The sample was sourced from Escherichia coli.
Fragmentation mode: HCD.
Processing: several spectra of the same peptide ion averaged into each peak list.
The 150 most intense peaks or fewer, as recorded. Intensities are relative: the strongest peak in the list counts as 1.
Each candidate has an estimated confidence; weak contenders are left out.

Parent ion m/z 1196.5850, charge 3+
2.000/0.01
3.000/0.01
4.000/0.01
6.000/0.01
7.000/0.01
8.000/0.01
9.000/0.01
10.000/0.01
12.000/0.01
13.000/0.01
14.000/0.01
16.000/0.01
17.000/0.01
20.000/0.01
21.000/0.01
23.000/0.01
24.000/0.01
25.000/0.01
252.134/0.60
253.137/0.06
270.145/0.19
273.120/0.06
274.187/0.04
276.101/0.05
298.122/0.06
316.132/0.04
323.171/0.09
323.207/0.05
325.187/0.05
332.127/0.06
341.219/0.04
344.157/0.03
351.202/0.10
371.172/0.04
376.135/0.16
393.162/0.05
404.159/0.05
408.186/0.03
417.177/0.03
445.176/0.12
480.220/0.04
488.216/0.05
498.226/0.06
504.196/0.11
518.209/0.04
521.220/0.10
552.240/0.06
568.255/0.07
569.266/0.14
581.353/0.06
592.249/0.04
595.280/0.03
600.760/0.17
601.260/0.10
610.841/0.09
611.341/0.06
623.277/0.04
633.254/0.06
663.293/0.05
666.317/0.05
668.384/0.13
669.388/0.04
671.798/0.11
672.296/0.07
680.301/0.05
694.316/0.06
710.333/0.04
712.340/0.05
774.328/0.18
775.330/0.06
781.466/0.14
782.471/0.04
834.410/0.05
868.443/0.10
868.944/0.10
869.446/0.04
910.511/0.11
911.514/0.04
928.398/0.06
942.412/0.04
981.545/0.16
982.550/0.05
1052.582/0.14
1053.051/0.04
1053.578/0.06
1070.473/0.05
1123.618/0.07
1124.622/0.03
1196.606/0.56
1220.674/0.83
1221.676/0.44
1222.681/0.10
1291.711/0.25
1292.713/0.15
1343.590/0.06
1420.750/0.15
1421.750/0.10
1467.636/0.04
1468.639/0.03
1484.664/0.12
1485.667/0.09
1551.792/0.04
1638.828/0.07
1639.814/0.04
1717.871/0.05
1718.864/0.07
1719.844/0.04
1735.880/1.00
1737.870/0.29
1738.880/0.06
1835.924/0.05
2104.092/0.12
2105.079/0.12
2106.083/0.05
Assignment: AAPMM(+15.99)QQPAQSNAAAPATVPSMEAPAAAEISGHIVR (85%); else AAPM(+15.99)MQQPAQSNAAAPATVPSMEAPAAAEISGHIVR (15%)
Same sequence; the site is what is uncertain.
Modified residues: oxidation on M5
Formula: C151H247N45O50S3
Matched intensity: 72%
Organism: Escherichia coli
Order taken from the database: A1-M4, P8-A9, S11-A15, P16-V19, G32-I34, V35-R36
Ion assignments for the leading candidate: y2 = 274.187, y5 = 581.353, y6 = 668.384, y7 = 781.466, y8 = 910.511, y9 = 981.545, y10 = 1052.582, y11 = 1123.618, y12 = 1220.674, y12^2 = 610.841, y13 = 1291.711, y14 = 1420.750, y15 = 1551.792, y16 = 1638.828, y17 = 1735.880, y17^2 = 868.443, y21 = 2104.092, b4 = 371.172, b5 = 518.209, b7 = 774.328, b9 = 942.412, b10 = 1070.473, b15 = 1484.664, y17-H2O = 1717.871, y17-NH3 = 1718.864, b7-CH4SO = 710.333, b15-NH3 = 1467.636, int. PAT-H2O = 252.134, int. PAT = 270.145, int. SNA = 273.120, int. M(+15.99)Q = 276.101, int. PSM-H2O = 298.122, int. PSM = 316.132, int. MEA = 332.127, int. SNAA = 344.157, int. PMM(+15.99) = 376.135, int. M(+15.99)QQ = 404.159, int. PSME = 445.176, int. PAQSN = 498.226, int. PMM(+15.99)Q = 504.196, int. PAQSNA = 569.266, int. PAT-H2O 13C = 253.137, y12^2 13C = 611.341, y6 13C = 669.388, b7 13C = 775.330, y7 13C = 782.471, y17^2 13C = 868.944, y17^2 13C2 = 869.446, y8 13C = 911.514, y9 13C = 982.550, y10 13C = 1053.578, y11 13C = 1124.622, y12 13C = 1221.676, y12 13C2 = 1222.681, y13 13C = 1292.713, y14 13C = 1421.750, b15-NH3 13C = 1468.639, b15 13C = 1485.667, y16 13C = 1639.814, y17-NH3 13C = 1719.844, y21 13C = 2105.079, y21 13C2 = 2106.083